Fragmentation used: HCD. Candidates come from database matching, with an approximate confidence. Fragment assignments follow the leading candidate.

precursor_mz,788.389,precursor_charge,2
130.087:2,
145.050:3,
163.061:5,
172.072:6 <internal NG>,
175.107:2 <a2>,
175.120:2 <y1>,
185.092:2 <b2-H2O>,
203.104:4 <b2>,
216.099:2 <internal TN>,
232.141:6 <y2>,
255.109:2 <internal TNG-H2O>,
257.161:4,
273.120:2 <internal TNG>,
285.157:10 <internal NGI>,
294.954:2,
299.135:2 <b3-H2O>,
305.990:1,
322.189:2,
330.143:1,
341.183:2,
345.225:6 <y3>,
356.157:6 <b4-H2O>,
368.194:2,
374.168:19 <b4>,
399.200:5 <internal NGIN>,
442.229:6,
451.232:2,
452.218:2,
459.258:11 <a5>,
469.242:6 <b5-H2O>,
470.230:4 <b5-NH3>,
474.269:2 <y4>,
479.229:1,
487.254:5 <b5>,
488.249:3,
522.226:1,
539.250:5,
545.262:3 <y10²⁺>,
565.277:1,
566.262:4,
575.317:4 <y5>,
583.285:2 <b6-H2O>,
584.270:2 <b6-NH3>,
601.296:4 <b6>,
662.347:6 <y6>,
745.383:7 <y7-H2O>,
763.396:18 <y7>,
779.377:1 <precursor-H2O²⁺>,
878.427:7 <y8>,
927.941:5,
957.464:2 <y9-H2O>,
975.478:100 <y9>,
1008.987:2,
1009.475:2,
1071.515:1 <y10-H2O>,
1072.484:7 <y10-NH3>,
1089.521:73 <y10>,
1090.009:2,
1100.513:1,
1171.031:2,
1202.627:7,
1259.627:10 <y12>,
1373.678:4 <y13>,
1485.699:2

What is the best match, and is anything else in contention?
- TTNGINPDTSTEIGR	firm, 99%

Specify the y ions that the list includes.
y1, y2, y3, y4, y5, y6, y7, y8, y9, y10, y12 and y13.

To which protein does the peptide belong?
Trafficking protein particle complex subunit 9 (TRAPPC9, Q96Q05), residues 299 to 313.